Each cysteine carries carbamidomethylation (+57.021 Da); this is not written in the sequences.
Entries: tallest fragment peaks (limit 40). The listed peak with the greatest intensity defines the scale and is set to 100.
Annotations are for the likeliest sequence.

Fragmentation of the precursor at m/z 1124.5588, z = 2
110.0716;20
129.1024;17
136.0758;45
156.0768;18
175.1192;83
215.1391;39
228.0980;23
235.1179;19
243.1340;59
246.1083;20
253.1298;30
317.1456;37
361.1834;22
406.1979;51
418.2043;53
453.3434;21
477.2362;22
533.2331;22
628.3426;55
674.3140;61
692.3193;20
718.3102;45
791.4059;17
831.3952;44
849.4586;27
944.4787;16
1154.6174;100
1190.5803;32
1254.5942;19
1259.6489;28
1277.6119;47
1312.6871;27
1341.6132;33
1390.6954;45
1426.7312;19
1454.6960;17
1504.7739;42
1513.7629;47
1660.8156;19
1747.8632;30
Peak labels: y1 = 175.12 | y4 = 418.20 | y5 = 533.23 | y7 = 718.31 | y8 = 831.40 | y9 = 944.48 | y11 = 1154.62 | y12 2+ = 628.34 | y13 = 1312.69 | y14 = 1426.73 | y15 = 1513.76 | y17 = 1747.86 | b3 = 246.11 | b4 = 317.15 | b3-H2O = 228.10
Match: SSAALASFSNGTPLIIANDAGDR
P(correct): 99%
Not ruled out: none
Mods: none
Elemental formula: C95H154N28O35
Precursor error: -4.5 ppm
Share of listed intensity explained: 45%
Organism: Spodoptera frugiperda
Cleavage: one end was not made by the enzyme
Residues whose order the peaks leave open: S1-A3, L5-A6, S7-F8, P13-L14, A17-N18, A20-D22

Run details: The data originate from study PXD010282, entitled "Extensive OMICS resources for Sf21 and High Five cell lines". The study's record names Spodoptera frugiperda and Trichoplusia ni. Conditions of this sample: strain: Sf21; material: cells; extract: tryptic peptides, high pH reversed-phase prefractionated; method: MaxQuant Andromeda peak list, HCD FTMS. The sample was digested using trypsin. The software merged each recognised isotope cluster into one peak at charge 1.